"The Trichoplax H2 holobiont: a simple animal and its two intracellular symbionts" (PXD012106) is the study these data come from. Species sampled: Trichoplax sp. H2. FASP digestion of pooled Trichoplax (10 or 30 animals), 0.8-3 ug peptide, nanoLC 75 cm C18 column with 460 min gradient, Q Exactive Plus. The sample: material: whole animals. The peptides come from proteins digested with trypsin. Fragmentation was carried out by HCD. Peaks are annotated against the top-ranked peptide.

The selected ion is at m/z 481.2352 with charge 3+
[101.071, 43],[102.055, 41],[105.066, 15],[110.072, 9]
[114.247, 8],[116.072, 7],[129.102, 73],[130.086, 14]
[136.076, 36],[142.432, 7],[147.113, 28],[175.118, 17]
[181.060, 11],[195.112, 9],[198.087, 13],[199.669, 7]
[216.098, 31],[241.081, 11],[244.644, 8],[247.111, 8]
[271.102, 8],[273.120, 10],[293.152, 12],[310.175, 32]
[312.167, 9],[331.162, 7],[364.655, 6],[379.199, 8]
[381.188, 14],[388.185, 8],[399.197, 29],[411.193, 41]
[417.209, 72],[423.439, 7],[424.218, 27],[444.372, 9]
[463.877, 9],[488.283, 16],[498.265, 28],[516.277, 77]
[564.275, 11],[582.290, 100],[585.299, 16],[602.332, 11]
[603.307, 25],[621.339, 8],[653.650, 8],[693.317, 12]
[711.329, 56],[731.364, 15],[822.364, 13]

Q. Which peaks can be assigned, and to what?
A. {"147.113": "y1", "310.175": "y2", "424.218": "y3", "582.290": "y5", "711.329": "y6", "417.209": "b5", "516.277": "b6", "603.307": "b7", "731.364": "b8", "129.102": "y1-H2O", "130.086": "y1-NH3", "293.152": "y2-NH3", "564.275": "y5-H2O", "693.317": "y6-H2O", "822.364": "y7-NH3", "411.193": "y7-H2O 2+", "312.167": "b4-H2O", "399.197": "b5-H2O", "498.265": "b6-H2O", "585.299": "b7-H2O", "488.283": "a6", "198.087": "int(SQ-H2O)", "216.098": "int(SQ)", "273.120": "int(GTN)", "331.162": "int(GSSV)", "101.071": "immonium Q", "102.055": "immonium E", "136.076": "immonium Y"}

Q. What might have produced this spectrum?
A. KGGSSVSQEGTNYK
Est. probability: 0.99

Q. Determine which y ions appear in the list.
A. y1, y2, y3, y5 and y6.

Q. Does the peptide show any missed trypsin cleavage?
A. The peptide has 1, after K1.

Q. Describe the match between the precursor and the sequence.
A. Calculation gives m/z 481.2354, hence an error of -0.5 ppm.

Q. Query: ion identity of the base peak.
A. m/z: 582.290 | Ion: y5 | Description: the last 5 residues (GTNYK), charge 1+